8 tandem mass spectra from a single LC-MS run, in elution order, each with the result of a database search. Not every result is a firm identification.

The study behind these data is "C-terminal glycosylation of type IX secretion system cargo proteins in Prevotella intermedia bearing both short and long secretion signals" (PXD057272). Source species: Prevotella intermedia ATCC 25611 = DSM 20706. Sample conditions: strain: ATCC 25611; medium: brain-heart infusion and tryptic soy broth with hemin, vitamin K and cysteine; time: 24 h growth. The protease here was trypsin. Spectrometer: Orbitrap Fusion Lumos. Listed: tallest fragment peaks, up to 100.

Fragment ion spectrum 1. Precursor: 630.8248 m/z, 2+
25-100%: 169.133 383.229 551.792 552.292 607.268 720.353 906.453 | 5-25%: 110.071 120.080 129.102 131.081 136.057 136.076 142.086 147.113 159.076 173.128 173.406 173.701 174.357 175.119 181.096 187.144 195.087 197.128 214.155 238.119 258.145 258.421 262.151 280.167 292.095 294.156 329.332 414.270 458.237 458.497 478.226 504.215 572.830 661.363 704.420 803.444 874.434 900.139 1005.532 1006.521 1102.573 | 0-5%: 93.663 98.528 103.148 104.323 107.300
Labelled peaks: {"y1 +R": 175.119, "y2 +S": 262.151, "y4 +SE": 478.226, "y5 +E": 607.268, "y6 +I": 720.353, "y7 +K(cm)": 906.453, "y9 +PV": 1102.573, "y9^2": 551.792, "b2 +GT": 159.076, "b3-18": 238.119, "a2": 131.081, "PV-28 internal": 169.133, "PV internal": 197.128, "PVK(cm) internal": 383.229, "y9^2 M+1": 552.292}
Possible sequences:
1) GTPVK(cm)IESESR (moderate, 75%)
2) another sequence or form (very weak, 25%)

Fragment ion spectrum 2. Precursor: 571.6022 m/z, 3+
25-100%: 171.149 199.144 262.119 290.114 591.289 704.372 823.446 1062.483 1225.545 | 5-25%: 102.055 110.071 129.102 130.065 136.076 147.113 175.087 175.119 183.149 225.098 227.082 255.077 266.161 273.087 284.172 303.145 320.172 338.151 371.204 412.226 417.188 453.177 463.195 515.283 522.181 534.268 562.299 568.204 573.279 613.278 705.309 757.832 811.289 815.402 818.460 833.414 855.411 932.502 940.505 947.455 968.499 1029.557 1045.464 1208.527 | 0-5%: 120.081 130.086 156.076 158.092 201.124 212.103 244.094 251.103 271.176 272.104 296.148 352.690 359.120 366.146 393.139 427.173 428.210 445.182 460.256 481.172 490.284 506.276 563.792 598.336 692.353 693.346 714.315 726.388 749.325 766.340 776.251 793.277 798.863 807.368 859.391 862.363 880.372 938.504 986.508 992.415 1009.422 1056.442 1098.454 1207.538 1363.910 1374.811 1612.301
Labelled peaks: {"y1 +K": 147.113, "y2 +H": 284.172, "y3 +S": 371.204, "y4 +Y": 534.268, "y5 +G": 591.289, "y5^2": 296.148, "y6 +I": 704.372, "y6^2": 352.690, "y7 +E": 833.414, "y8 +N": 947.455, "y9 +D": 1062.483, "y10 +Y": 1225.545, "y10^2": 613.278, "y11^2 +W(ox)": 714.315, "y12^2 +S": 757.832, "y13^2 +V": 807.368, "b2 +VV": 199.144, "b6": 766.340, "b8 +NE": 1009.422, "y1-18": 129.102, "y1-17": 130.086, "y2-18": 266.161, "y5-18": 573.279, "y7-18": 815.402, "y9-17": 1045.464, "y10-18": 1207.538, "y10-17": 1208.527, "y11-18^2": 705.309, "y12-17^2": 749.325, "a2": 171.149, "SH internal": 225.098, "NE internal": 244.094, "YS internal": 251.103, "SW(ox)-28 internal": 262.119, "SW(ox)-18 internal": 272.104, "SW(ox) internal": 290.114, "W(ox)Y-28 internal": 338.151, "DNE internal": 359.120, "W(ox)Y internal": 366.146, "YDN internal": 393.139, "GYSH internal": 445.182, "SW(ox)Y internal": 453.177, "W(ox)YD internal": 481.172, "YDNE internal": 522.181, "SW(ox)YD internal": 568.204, "immonium E": 102.055, "immonium H": 110.071, "immonium Y": 136.076}
Possible sequences:
1) VVSW(ox)YDNEIGYSHK (strong, 90%)
Mods: oxidation on W4
Calculated monoisotopic mass: 1711.7842 Da
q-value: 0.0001

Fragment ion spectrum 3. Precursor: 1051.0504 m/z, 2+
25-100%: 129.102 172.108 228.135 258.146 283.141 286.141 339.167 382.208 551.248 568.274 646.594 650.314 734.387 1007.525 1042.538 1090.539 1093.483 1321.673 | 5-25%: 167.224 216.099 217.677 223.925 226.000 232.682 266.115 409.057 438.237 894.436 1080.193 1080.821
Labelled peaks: {"y3 +YQK": 438.237, "y7": 894.436, "y8 +I": 1007.525, "y11 +GEK": 1321.673, "b2 +(+26)-QQ": 283.141, "b3 +V": 382.208, "b5 +GE": 568.274, "y1-18": 129.102, "y2-17": 258.146, "b2-17": 266.115, "b5-17": 551.248, "b6-17": 650.314, "prec-17^2": 1042.538, "QV internal": 228.135, "VGE internal": 286.141}
Possible sequences:
1) (+26)-QQVGEVLGEKINVQDYQK (very weak, 35%)
2) another sequence or form (moderate, 65%)

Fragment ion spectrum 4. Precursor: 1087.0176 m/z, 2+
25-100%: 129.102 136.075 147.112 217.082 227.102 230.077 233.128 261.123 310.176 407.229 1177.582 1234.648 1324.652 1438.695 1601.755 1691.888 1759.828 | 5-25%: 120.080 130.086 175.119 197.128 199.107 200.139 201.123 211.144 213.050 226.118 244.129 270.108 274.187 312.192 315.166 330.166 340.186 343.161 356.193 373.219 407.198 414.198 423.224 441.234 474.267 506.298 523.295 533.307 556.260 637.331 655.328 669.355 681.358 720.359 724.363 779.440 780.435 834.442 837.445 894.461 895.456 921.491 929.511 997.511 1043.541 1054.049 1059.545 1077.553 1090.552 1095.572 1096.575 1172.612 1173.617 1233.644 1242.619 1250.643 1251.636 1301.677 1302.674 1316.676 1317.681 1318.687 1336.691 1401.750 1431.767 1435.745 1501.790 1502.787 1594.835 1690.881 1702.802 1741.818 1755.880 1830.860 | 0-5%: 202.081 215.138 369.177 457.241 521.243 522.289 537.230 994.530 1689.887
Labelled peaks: {"y1 +R": 175.119, "y3 +PT": 373.219, "y4 +T": 474.267, "y5 +Y": 637.331, "y6 +S": 724.363, "y7 +L": 837.445, "y10 +N(-nh3)GV": 1090.552, "y11 +S": 1177.582, "y12 +F": 1324.652, "y13 +N": 1438.695, "y14 +Y": 1601.755, "y15 +T": 1702.802, "y16 +G": 1759.828, "y17 +A": 1830.860, "b2 +DN": 230.077, "b3 +I": 343.161, "b4 +A": 414.198, "y3-17": 356.193, "y4-17": 457.241, "y16-18": 1741.818, "b2-17": 213.050, "a2": 202.081, "a3": 315.166, "immonium F": 120.080, "immonium Y": 136.075}
Possible sequences:
1) DNIAGTYNFSN(-nh3)GVLSYTPTR (moderate, 70%)
2) another sequence or form (very weak, 30%)

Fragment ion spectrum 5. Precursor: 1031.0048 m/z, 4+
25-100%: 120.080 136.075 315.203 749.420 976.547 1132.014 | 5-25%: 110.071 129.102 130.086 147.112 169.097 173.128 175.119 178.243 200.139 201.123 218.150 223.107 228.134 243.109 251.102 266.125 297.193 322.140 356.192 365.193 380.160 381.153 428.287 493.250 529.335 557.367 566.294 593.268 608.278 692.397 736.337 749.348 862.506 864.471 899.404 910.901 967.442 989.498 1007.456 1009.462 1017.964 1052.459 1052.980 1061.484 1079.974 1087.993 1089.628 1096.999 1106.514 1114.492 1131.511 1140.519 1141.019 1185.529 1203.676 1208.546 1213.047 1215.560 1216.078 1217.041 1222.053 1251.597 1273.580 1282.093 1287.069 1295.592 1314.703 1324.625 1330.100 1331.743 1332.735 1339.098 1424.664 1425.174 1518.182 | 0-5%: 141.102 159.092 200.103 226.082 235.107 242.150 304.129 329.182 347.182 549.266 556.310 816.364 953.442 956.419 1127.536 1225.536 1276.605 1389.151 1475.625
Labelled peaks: {"y1 +K": 147.112, "y2 +A": 218.150, "y3 +P": 315.203, "y4 +L": 428.287, "y5 +T": 529.335, "y6 +Y": 692.397, "y7 +G": 749.420, "y8 +L": 862.506, "y9 +N": 976.547, "y10 +I": 1089.628, "y11 +N": 1203.676, "y12 +Q": 1331.743, "b2 +VQ": 228.134, "b3 +H": 365.193, "b4 +Q": 493.250, "b5 +D": 608.278, "b6 +Q": 736.337, "b7 +Y": 899.404, "b9 +TN": 1114.492, "b10 +A": 1185.529, "b10^2": 593.268, "b15^2": 910.901, "b16^2 +L": 967.442, "b17^2 +T": 1017.964, "b18^2 +S": 1061.484, "b19^2 +A": 1096.999, "b20^2 +S": 1140.519, "b21^2 +Y": 1222.053, "b22^2 +F": 1295.592, "b23^2 +S": 1339.098, "y1-18": 129.102, "y1-17": 130.086, "y2-17": 201.123, "y3-18": 297.193, "y12-17": 1314.703, "b3-18": 347.182, "b17-17^2": 1009.462, "b18-17^2": 1052.980, "b19-18^2": 1087.993, "b20-18^2": 1131.511, "b20-17^2": 1132.014, "b21-18^2": 1213.047, "b22-17^2": 1287.069, "b23-18^2": 1330.100, "a2": 200.139, "PA-28 internal": 141.102, "PA internal": 169.097, "SY-28 internal": 223.107, "FS internal": 235.107, "LQ internal": 242.150, "QN internal": 243.109, "SY internal": 251.102, "QH internal": 266.125, "ASY-18 internal": 304.129, "ASY internal": 322.140, "SLQ internal": 329.182, "LQN internal": 356.192, "HQD internal": 381.153, "immonium H": 110.071, "immonium F": 120.080, "immonium Y": 136.075, "immonium W": 159.092, "b20^2 M+1": 1141.019}
Possible sequences:
1) VQHQDQYTNASSDRW(kyn)LTSASYFSLQNINLGYTLPAK (moderate, 80%)
2) another sequence or form (very weak, 20%)

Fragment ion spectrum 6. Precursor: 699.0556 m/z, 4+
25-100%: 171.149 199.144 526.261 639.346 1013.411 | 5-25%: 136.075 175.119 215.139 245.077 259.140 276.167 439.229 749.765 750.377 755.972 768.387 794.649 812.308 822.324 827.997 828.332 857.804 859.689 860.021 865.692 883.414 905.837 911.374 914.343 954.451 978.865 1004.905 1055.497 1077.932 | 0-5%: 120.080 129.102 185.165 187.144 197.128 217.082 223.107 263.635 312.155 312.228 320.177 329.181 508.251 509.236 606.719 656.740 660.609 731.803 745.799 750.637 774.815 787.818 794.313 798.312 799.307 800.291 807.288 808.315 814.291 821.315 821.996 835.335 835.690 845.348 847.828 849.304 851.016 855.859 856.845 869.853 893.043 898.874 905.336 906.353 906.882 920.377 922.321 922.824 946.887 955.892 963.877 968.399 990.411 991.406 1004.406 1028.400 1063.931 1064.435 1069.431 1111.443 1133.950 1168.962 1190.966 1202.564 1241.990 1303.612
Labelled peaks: -
Possible sequences: no peptide assigned

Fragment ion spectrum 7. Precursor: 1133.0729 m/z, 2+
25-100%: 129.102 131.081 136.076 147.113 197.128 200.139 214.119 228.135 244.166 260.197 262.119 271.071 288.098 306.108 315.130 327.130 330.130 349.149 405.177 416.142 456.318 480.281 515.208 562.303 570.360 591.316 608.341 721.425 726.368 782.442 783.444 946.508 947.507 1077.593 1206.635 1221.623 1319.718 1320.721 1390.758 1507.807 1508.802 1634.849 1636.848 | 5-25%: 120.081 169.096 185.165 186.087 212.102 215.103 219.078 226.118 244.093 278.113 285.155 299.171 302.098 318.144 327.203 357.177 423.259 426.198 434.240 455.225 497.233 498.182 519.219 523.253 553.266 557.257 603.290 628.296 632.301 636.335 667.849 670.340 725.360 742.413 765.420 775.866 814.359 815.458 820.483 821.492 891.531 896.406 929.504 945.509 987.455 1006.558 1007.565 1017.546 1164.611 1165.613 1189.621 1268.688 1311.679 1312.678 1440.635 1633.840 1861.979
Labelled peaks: {"y1 +K": 147.113, "y2 +I": 260.197, "y3 +Y": 423.259, "y4 +G": 480.281, "y5 +Q": 608.341, "y6 +I": 721.425, "y8 +AV": 891.531, "y9 +D": 1006.558, "y10 +A": 1077.593, "y11 +E": 1206.635, "y12 +L": 1319.718, "y13 +A": 1390.758, "y15 +NE": 1633.840, "b2 +SW(diox)": 306.108, "b3 +V": 405.177, "b4 +N": 519.219, "b5 +I": 632.301, "y1-18": 129.102, "y5-17": 591.316, "b2-18": 288.098, "a2": 278.113, "IQG internal": 299.171, "NEA internal": 315.130, "VNI internal": 327.203, "QGY internal": 349.149, "INE internal": 357.177, "immonium Y": 136.076, "y9 M+1": 1007.565, "y12 M+1": 1320.721, "y15 M+1": 1634.849}
Possible sequences:
1) SW(diox)VNINEALEADAVIQGYIK (strong, 90%)
Mods: dioxidation on W2
Calculated monoisotopic mass: 2264.1325 Da
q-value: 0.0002

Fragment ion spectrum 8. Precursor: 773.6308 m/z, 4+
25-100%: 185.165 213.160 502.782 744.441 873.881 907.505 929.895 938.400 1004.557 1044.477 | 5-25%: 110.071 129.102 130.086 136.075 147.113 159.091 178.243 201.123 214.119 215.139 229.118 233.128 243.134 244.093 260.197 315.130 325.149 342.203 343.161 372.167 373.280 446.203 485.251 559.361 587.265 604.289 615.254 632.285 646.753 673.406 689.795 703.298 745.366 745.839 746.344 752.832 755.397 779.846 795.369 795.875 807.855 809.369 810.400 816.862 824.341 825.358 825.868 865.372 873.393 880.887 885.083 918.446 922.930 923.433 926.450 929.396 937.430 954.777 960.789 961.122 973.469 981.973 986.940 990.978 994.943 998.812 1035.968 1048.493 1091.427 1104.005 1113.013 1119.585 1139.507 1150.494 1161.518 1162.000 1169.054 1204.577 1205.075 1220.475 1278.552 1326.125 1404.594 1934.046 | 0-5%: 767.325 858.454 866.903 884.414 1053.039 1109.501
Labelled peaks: {"y1 +K": 147.113, "y2 +L": 260.197, "y3 +I": 373.280, "y4 +W": 559.361, "y5 +N": 673.406, "y6 +A": 744.441, "y7 +Y": 907.505, "y8 +P": 1004.557, "y8^2": 502.782, "y9 +D": 1119.585, "y19^2": 1169.054, "y20^2 +A": 1204.577, "y22^2 +NE": 1326.125, "b2 +VL": 213.160, "b3 +E": 342.203, "b7": 755.397, "b10 +LE(k)D": 1150.494, "b11 +Q": 1278.552, "y1-18": 129.102, "y1-17": 130.086, "y18-17^2": 1104.005, "a2": 185.165, "NEA internal": 315.130, "EVN-18 internal": 325.149, "EVN internal": 343.161, "ANW internal": 372.167, "PYAN internal": 446.203, "ANWI internal": 485.251, "PYANW internal": 632.285, "PYANWI internal": 745.366, "immonium Y": 136.075, "immonium W": 159.091, "y20^2 M+1": 1205.075}
Possible sequences:
1) VLEVNEALEDQPELINQDPYANWILK plus a potassium ion in place of a proton (+37.956 Da), site not determined (strong, 90%)